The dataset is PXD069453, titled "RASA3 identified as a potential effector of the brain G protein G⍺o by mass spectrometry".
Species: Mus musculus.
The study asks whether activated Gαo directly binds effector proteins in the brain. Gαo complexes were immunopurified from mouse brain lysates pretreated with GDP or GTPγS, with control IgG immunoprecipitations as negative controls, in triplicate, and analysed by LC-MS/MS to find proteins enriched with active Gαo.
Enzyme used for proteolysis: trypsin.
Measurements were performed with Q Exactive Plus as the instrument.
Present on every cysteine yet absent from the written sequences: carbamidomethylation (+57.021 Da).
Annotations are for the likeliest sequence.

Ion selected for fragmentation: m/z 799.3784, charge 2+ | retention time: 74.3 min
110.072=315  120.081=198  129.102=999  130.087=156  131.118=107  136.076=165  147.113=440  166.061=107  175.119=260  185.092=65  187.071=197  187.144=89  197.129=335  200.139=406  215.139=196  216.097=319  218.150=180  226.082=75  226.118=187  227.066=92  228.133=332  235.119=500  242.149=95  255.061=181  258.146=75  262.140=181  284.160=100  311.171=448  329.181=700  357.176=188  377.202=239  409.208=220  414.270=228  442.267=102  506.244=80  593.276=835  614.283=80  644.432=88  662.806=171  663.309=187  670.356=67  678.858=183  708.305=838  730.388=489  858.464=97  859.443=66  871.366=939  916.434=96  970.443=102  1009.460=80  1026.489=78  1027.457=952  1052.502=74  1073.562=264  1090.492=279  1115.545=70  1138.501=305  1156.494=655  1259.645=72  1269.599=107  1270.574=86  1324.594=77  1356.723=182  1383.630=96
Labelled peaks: y1-H2O at 129.102, y1-NH3 at 130.087, immonium Y at 136.076, y1 at 147.113, int(EG) at 187.071, a2 at 187.144, b2-H2O at 197.129, int(NL-CO) at 200.139, b2 at 215.139, int(TN) at 216.097, int(NL) at 228.133, y2-H2O at 258.146, b3-H2O at 311.171, b3 at 329.181, int(NLE) at 357.176, y3 at 377.202, a4 at 414.270, b4 at 442.267, y4 at 506.244, y5 at 593.276, y6 at 708.305, y7 at 871.366, y8 at 970.443, y9 at 1027.457, y10-H2O at 1138.501, y10 at 1156.494, y12 at 1383.630
Best match: LTNLEGVYN[Deamidated]SETEK
Reliability: 99%
Modified residues: deamidation on N9; Error: -6.0 ppm; Share of listed intensity explained: 64%; Protein: Unconventional myosin-Va (Myo5a, Q99104); Location: 950-963; Observed mass: 1596.742 Da